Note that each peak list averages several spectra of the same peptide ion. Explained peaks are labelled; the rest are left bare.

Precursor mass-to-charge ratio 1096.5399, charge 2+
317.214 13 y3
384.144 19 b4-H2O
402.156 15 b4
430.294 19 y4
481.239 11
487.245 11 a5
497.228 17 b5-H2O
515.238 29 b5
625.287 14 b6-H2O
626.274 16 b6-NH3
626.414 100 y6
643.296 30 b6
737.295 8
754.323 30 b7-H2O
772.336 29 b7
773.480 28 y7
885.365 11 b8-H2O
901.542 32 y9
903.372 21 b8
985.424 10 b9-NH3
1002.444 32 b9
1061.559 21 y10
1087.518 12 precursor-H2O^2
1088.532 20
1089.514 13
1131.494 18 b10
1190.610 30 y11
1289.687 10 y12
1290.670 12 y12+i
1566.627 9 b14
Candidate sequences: {"EGSQLQEMVEC[+57.0215]GAFPVLAVK": "99%"}
Modified residues: carbamidomethylation on C11
Explained intensity: 92%
Backbone bonds with an ion: 12 of 19
Stretches of unproven order: E1-Q4, G12-A13, P15-V16, A18-K20

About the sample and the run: Derived from Zea mays. Spectra were acquired by CID fragmentation.